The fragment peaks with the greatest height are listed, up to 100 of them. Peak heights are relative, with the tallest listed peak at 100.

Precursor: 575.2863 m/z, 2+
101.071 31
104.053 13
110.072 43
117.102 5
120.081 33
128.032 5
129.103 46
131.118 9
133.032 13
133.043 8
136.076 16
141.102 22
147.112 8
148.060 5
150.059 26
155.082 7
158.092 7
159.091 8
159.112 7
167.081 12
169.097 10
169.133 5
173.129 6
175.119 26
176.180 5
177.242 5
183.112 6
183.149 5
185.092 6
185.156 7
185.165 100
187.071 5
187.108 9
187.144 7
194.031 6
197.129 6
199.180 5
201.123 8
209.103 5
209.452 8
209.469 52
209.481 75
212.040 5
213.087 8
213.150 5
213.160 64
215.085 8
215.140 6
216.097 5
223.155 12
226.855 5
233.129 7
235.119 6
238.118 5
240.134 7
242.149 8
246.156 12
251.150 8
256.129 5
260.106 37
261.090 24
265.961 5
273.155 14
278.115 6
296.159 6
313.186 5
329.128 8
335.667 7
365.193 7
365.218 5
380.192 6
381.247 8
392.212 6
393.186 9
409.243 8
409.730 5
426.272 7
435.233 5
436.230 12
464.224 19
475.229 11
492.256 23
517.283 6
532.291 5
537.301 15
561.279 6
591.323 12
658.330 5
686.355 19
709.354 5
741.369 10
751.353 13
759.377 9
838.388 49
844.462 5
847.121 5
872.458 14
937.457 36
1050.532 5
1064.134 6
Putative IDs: {"APSAHPPTLQM": "highly likely"}
Modified residues: none
Elemental formula: C50H80N14O15S
Monoisotopic mass: 1148.5648 Da
Precursor error: -5.9 ppm
Bond coverage: 8 of 10
Order taken from the database: A1-P2, A4-H5
Labelled peaks: y1 (150.059); y2 (278.115); y4 (492.256); y6 (686.355); b2 (169.097); b3 (256.129); b5 (464.224); b6 (561.279); b7 (658.330); b8 (759.377); b8++ (380.192); b9 (872.458); y2-H2O (260.106); y2-NH3 (261.090); y4-NH3 (475.229); b3-H2O (238.118); b8-H2O (741.369); a2 (141.102); a5 (436.230); a9 (844.462); int(PPT) (296.159); int(PSAH) (393.186); int(PPTL) (409.243); int(PPTLQ) (537.301); imm. Q (101.071); imm. M (104.053); imm. H (110.072)

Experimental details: Species sampled: Macrostomum lignano. The sample: strain: DV1. The peptides result from digestion with trypsin. The mass spectrometer used was Q Exactive, with HCD as the fragmentation method.